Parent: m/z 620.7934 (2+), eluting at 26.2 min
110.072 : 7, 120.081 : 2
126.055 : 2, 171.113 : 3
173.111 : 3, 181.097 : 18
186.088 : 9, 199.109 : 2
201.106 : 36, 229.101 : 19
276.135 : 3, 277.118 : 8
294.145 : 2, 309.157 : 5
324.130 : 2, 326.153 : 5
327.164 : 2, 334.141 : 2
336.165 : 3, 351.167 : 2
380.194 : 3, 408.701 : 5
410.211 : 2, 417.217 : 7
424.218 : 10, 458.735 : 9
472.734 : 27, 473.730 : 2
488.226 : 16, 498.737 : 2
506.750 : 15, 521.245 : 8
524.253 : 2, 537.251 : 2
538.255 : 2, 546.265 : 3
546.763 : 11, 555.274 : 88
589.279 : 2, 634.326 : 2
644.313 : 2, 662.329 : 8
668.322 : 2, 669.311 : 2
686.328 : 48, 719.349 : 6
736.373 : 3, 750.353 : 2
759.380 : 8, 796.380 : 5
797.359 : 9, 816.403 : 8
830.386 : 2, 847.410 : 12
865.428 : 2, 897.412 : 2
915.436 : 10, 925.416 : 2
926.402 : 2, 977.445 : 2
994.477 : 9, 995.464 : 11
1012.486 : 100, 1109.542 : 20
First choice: MPPTQPTHGQF (confidence 99%)
Modified residues: none
Calculated monoisotopic mass: 1239.5706 Da
Precursor error: +1.3 ppm
Matched intensity: 79%
Bond coverage: 9 of 10
Source protein: COUP transcription factor 2 (NR2F2, P24468)
Protein's organism: Homo sapiens
Ion assignments:
y9	1012.486
y10 2+	555.274
y6	686.328
a2	201.106
y10	1109.542
b2	229.101
int(PT-H2O)	181.097
y4	488.226
y9 2+	506.750
y10-NH3 2+	546.763
y9-NH3	995.464
int(PPTQ)	424.218
y8	915.436
y7-NH3	797.359
int(GQ)	186.088
y9-H2O	994.477
int(PTQPTH)	662.329
int(PTHGQ)	521.245
y2-NH3	277.118
Imm-H	110.072
b3	326.153
y7-H2O	796.380
y2-H2O	276.135
int(PT-CO)	171.113
int(PTH)	336.165
y10-H2O 2+	546.265
b10 2+	538.255
y2	294.145
y5	589.279
int(PT)	199.109
y6-H2O	668.322
y3	351.167
Imm-F	120.081
y3-NH3	334.141
b5-H2O	537.251

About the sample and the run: Material from Homo sapiens was analysed. Precursor fragmentation: HCD.